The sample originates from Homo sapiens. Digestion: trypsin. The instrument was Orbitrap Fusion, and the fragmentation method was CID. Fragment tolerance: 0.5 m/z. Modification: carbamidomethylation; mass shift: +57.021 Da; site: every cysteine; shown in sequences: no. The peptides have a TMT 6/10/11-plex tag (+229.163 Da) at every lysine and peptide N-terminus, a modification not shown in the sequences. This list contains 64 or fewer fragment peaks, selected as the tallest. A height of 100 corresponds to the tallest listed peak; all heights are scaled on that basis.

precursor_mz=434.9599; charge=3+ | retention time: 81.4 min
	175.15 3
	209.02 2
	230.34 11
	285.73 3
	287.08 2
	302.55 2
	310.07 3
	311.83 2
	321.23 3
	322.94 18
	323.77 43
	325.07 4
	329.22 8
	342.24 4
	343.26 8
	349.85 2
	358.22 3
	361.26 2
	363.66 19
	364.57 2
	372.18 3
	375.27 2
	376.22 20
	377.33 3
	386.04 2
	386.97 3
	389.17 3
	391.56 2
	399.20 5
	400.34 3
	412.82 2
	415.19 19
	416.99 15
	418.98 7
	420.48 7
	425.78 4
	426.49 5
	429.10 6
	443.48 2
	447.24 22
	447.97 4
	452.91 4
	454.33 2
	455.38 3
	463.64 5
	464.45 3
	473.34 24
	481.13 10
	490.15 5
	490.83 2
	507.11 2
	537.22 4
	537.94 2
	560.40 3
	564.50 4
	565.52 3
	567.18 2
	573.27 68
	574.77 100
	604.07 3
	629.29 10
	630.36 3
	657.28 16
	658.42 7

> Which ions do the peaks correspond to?
376.22 -> y1; 447.24 -> y2; 560.40 -> y3; 657.28 -> y4; 329.22 -> y4^2; 481.13 -> y6^2; 343.26 -> b1; 323.77 -> b3^2; 629.29 -> b3-NH3; 363.66 -> b4-NH3^2 or b4-H2O^2; 377.33 -> y1+i; 630.36 -> b3-NH3+i; 658.42 -> y4+i

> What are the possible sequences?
{"LFRPLAK": "99%"}

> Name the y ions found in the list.
y1, y2, y3, y4 and y6.